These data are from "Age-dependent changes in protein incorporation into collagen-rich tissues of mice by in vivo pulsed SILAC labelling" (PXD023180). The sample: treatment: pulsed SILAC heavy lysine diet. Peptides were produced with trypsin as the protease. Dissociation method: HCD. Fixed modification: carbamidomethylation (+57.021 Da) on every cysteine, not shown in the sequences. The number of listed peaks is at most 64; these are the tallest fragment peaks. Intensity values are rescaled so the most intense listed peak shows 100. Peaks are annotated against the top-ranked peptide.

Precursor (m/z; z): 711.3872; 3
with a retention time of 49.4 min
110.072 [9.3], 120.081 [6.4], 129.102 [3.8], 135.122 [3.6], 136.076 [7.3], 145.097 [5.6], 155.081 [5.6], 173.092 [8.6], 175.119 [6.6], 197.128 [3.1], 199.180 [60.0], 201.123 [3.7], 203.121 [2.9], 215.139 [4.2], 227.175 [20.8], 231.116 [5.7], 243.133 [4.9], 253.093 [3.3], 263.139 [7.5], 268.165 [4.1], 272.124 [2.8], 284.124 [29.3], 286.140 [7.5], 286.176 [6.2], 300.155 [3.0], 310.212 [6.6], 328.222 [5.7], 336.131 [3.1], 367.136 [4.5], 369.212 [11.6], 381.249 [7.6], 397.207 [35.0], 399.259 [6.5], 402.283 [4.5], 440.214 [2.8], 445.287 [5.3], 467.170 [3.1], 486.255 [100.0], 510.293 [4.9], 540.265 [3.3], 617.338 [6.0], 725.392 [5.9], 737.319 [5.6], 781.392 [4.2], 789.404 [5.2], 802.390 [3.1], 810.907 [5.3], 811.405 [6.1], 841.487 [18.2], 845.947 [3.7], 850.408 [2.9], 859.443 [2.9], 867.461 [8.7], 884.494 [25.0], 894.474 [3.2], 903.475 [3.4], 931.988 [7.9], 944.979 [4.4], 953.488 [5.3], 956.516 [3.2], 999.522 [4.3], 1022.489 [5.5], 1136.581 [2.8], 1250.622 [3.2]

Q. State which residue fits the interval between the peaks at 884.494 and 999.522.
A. A residue mass of 115.027, that of aspartate (D), matches the observed gap of 115.028.

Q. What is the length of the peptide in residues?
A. 20 residues.

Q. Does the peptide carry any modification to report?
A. Yes, the peptide bears citrullination on R18.

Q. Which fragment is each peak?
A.
- y1 +R, 175.119
- y3 +R[Deamidated]L, 445.287
- y5 +GD, 617.338
- y8 +PAV, 884.494
- y9 +D, 999.522
- y10 +H, 1136.581
- y11 +N, 1250.622
- y15^2, 810.907
- y18^2 +TAI, 953.488
- b2 +LI, 227.175
- b3 +T, 328.222
- b4 +A, 399.259
- y15-NH3^2, 802.390
- y18-NH3^2, 944.979
- b3-H2O, 310.212
- b4-H2O, 381.249
- a2, 199.180
- internal PAV, 268.165
- internal GDV, 272.124
- internal DPA, 284.124
- internal IGD, 286.140
- internal ITA, 286.176
- internal NHD, 367.136
- internal PAVGD, 440.214
- Imm-H, 110.072
- y15^2+i, 811.405

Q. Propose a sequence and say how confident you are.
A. LITAIGDVVNHDPAVGDR[Deamidated]LR, probability 90%

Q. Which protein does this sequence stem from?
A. Glycogen phosphorylase, muscle form (Pygm, Q9WUB3), residues 623 to 642.

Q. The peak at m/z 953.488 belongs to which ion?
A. m/z 953.488 is assigned as y18^2, that is, the last 18 residues (TAIGDVVNHDPAVGDRLR), charge 2+.

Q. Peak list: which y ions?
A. y1, y3, y5, y8, y9, y10, y11, y15 and y18.